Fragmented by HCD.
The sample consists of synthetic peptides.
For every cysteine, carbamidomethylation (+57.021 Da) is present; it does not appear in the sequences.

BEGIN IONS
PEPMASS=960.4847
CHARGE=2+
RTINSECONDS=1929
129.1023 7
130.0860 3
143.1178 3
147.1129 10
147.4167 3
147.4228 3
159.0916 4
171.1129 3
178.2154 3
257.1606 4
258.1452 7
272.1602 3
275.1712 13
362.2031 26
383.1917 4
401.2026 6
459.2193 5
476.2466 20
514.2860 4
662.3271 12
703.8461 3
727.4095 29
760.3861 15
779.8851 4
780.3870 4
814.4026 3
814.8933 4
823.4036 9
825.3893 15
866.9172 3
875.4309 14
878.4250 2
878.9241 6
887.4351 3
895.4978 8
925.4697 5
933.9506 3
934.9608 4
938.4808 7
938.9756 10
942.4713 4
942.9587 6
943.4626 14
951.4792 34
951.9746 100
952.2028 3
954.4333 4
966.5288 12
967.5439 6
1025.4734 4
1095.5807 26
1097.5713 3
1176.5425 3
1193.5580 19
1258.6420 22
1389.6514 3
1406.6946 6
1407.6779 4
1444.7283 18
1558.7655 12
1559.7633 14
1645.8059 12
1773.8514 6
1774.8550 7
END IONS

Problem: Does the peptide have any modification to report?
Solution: No, none to report.

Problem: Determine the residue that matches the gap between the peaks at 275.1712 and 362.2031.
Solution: Measured gap 87.0319 versus residue mass 87.0320: a match to serine (S).

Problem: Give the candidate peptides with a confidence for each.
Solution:
#1 AVTELGRPAAEYWNSQK: 99%

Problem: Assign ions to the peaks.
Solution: y1 +K 147.1129; y2 +Q 275.1712; y3 +S 362.2031; y4 +N 476.2466; y5 +W 662.3271; y6 +Y 825.3893; y7 +E 954.4333; y8 +A 1025.4734; y10 +PA 1193.5580; y12 +GR 1406.6946; y12 2+ 703.8461; y13 2+ +L 760.3861; y15 2+ +TE 875.4309; b2 +AV 171.1129; b3 +T 272.1602; b4 +E 401.2026; b5 +L 514.2860; b7 +GR 727.4095; b9 +PA 895.4978; b10 +A 966.5288; b11 +E 1095.5807; b12 +Y 1258.6420; b13 +W 1444.7283; b14 +N 1558.7655; b14 2+ 779.8851; b15 +S 1645.8059; b15 2+ 823.4036; b16 +Q 1773.8514; b16 2+ 887.4351; y1-H2O 129.1023; y1-NH3 130.0860; y2-H2O 257.1606; y2-NH3 258.1452; y4-NH3 459.2193; y10-NH3 1176.5425; y12-NH3 1389.6514; y15-NH3 2+ 866.9172; b4-H2O 383.1917; b15-H2O 2+ 814.4026; b15-NH3 2+ 814.8933; b16-H2O 2+ 878.4250; b16-NH3 2+ 878.9241; a2 143.1178; parent-H2O 2+ 951.4792; parent-NH3 2+ 951.9746; imm(W) 159.0916; b14 2+ isotope 780.3870; b14 isotope 1559.7633; b16 isotope 1774.8550

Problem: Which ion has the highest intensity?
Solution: m/z 951.9746 is labelled parent-NH3 2+, which refers to the whole peptide after loss of ammonia.

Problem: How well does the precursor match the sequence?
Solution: m/z calculated: 960.4841. Resulting error: +0.6 ppm.